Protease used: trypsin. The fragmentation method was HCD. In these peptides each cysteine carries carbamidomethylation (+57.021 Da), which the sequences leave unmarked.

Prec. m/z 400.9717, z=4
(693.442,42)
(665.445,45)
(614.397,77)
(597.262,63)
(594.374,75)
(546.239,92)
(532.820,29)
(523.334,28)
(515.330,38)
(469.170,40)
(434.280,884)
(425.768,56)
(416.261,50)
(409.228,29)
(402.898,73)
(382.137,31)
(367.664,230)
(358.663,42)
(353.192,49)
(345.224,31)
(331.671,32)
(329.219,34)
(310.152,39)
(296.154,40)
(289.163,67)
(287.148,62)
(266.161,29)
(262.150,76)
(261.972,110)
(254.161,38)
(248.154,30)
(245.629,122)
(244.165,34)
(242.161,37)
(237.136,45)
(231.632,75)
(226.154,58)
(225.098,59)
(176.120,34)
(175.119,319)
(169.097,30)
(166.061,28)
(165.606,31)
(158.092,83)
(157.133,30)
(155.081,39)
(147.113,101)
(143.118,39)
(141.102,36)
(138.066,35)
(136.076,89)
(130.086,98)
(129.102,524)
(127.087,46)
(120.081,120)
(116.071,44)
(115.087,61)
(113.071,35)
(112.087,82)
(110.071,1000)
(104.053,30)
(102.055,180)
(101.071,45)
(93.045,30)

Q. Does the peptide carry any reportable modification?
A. The answer is no.

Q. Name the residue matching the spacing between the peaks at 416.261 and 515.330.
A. gap=99.069; residue=valine (V); residue mass=99.068

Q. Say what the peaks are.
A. y1+ at 175.12, y3+ at 345.22, y4+ at 416.26, y5+ at 515.33, y6+ at 614.40, y8++ at 434.28, b2+ at 266.16, b3+ at 353.19, b4++ at 245.63, b5++ at 310.15, b6++ at 367.66, y1-NH3+ at 158.09, y8-NH3++ at 425.77, b2-H2O+ at 248.15, b6-H2O++ at 358.66, int. SH at 225.10, int. PR at 254.16, int. HED at 382.14, int. SHED at 469.17, int. PRVVA at 523.33, int. PRVVAA at 594.37, imm(E) at 102.06, imm(H) at 110.07, imm(R-NH3) at 112.09, y1+ isotope at 176.12

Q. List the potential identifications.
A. HKSHEDPRVVAAVR
Certainty: very strong

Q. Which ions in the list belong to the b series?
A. b2, b3, b4, b5 and b6.

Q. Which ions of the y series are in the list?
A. y1, y3, y4, y5, y6 and y8.

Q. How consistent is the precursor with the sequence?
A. Theory gives m/z 400.9721; the error is then -1.0 ppm.